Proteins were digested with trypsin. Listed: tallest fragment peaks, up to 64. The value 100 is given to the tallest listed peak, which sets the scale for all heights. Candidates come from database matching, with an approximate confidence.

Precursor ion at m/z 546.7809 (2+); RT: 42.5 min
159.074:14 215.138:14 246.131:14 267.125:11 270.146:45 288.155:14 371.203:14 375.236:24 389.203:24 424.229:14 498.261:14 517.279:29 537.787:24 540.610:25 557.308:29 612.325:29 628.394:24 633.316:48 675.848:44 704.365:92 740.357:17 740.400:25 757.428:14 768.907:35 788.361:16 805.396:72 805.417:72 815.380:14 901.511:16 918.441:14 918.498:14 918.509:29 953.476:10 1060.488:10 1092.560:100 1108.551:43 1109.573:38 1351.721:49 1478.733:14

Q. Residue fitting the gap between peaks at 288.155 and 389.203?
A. The gap equals 101.048 and corresponds to threonine (T), which has a residue mass of 101.048.

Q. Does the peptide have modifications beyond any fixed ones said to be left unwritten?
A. No modification to report.

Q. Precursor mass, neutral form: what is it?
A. The value is 1091.547 Da, the product of (m/z − 1.00728) and 2.

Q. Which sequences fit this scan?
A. SSLTAEELSR - 0.99

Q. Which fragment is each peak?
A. b3-H2O 270.146, b3 288.155, y3 375.236, b4 389.203, y5 633.316, y6 704.365, y7 805.396, b9 918.441, y8 918.498, p 1092.560

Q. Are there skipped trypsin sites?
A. None present.

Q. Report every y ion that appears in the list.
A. y3, y5, y6, y7 and y8.

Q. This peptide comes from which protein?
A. Vacuolar protein-sorting-associated protein 36 (D915_005501, A0A4E0R5E0), residues 471 to 480.

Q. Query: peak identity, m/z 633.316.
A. m/z 633.316 is labelled y5, which refers to the last 5 residues (EELSR), charge 1+.